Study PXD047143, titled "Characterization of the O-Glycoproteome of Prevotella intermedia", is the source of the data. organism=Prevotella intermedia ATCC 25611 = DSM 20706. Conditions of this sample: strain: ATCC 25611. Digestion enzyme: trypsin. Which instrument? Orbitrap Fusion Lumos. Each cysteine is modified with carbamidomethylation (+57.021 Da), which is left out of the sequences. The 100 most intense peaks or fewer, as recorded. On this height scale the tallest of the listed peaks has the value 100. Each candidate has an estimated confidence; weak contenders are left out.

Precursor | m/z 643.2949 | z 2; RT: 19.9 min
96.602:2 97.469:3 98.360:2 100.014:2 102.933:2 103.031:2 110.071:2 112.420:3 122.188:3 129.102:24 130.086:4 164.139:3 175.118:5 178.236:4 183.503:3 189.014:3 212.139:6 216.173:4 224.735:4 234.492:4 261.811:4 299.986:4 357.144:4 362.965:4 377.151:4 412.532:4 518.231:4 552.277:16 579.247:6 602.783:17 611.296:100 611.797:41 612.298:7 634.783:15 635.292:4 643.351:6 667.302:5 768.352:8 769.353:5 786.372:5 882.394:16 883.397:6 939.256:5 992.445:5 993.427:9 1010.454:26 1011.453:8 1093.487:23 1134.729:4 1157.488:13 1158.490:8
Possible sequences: {"KM[+15.9949]QNTDEFTR": "confident"}
PTMs: oxidation on M2
Formula: C52H84N16O20S
Precursor error: -1.2 ppm
Bond coverage: 7 of 9
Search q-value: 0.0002
Measured neutral mass: 1284.575 Da
Order taken from the database: E7-T9
Ions assigned: 175.118 y1; 552.277 y4; 667.302 y5; 768.352 y6; 882.394 y7; 1010.454 y8; 1157.488 y9; 579.247 y9++; 992.445 y8-H2O; 993.427 y8-NH3; 1093.487 y9-CH4SO; 212.139 b2-CH4SO; 611.296 parent-CH4SO++; 634.783 parent-NH3++; 611.797 parent-CH4SO++ iso1; 612.298 parent-CH4SO++ iso2; 769.353 y6 iso1; 883.397 y7 iso1; 1011.453 y8 iso1; 1158.490 y9 iso1